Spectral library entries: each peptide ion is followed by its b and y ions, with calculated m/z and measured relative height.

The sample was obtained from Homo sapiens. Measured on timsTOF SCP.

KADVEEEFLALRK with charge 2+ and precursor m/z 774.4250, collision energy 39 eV
600.419 <1000> y5+
487.335 <796> y4+
1005.573 <796> y8+
543.277 <771> b5+
1134.615 <754> y9+
414.235 <729> b4+
1061.515 <720> b9+
876.530 <619> y7+
747.488 <593> y6+
315.166 <559> b3+
416.298 <458> y3+
672.320 <390> b6+

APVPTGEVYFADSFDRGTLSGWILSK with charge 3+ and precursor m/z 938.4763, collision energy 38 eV
268.166 <1000> b3+
1273.632 <736> y23++
347.229 <702> y3+
783.917 <638> y14++
1012.492 <381> b19++
609.354 <362> y11++
1334.626 <355> b13+
365.218 <328> b4+
1225.105 <321> y22++
950.484 <313> y17++
234.145 <275> y2+
1234.100 <275> b23++
740.401 <264> y13++
1061.530 <249> b10+
1132.567 <249> b11+
646.392 <230> y5+
703.414 <226> y6+
914.462 <219> b9+
790.446 <196> y7+
1323.166 <185> y24++
460.313 <181> y4+
652.330 <170> b7+
523.287 <166> b6+
466.266 <128> b5+
751.398 <125> b8+
876.915 <121> b16++
1146.071 <106> y20++
1081.549 <98> y19++
876.949 <72> y16++
1174.582 <72> y21++
1247.594 <72> b12+

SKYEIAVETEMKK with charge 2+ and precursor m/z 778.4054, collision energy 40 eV
1048.571 <1000> y9+
406.248 <862> y3+
379.198 <688> b3+
765.381 <638> y6+
935.487 <438> y8+

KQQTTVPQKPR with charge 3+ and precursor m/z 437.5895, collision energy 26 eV
625.378 <1000> y5+
313.193 <674> y5++
527.804 <616> y9++
362.727 <536> y6++
520.298 <500> b9++
686.383 <379> b6+
528.325 <362> y4+
587.315 <362> b5+
400.267 <322> y3+
463.775 <303> y8++
591.833 <152> y10++

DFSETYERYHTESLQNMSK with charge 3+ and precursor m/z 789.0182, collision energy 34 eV
514.720 <1000> b8++
747.362 <912> y12++
1037.493 <779> y9+
936.445 <765> y8+
519.250 <743> y9++
350.135 <728> b3+
715.305 <713> b11++
943.939 <684> y15++
893.415 <654> y14++
1051.976 <625> y17++
943.913 <618> b15++
580.225 <610> b5+
779.826 <610> b12++
807.403 <522> y7+
1000.935 <515> b16++
479.228 <448> y4+
664.781 <147> b10++
1028.432 <81> b8+

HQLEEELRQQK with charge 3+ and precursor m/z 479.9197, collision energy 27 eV
440.214 <1000> b7++
336.711 <961> y5++
465.754 <955> y7++
582.294 <903> b9++
530.275 <852> y8++
401.233 <749> y6++
379.209 <735> b3+
559.331 <735> y4+
586.817 <735> y9++
766.337 <690> b6+
508.251 <658> b4+
672.415 <639> y5+
650.846 <613> y10++
637.294 <568> b5+
646.323 <503> b10++
801.458 <413> y6+
1059.543 <394> y8+
930.500 <335> y7+
518.265 <239> b8++
1163.580 <84> b9+
266.125 <77> b2+